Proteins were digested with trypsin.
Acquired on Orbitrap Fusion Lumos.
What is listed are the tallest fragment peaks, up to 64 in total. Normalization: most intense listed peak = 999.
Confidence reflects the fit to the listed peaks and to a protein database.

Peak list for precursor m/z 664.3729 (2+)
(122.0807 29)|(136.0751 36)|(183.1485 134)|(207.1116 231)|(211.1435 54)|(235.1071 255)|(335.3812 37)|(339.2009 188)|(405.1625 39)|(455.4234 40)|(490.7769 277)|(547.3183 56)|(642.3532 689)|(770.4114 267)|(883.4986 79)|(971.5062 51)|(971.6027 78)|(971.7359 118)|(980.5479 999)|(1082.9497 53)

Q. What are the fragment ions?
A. 136.0751: immonium Y, 183.1485: internal LP-28, 207.1116: a2, 211.1435: internal LP, 235.1071: b2, 339.2009: internal PIQ, 490.7769: y8(2+), 547.3183: y9(2+), 642.3532: y5, 770.4114: y6, 883.4986: y7, 980.5479: y8

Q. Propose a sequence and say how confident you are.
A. AYLPIQPELQR
How sure: almost certain, 99%

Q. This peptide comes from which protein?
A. S1 motif domain-containing protein (SS50377_10450, V6LXF8), residues 248 to 258.

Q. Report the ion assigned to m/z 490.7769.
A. m/z 490.7769 is labelled y8(2+), which refers to the last 8 residues (PIQPELQR), charge 2+.

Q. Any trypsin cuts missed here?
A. It has none.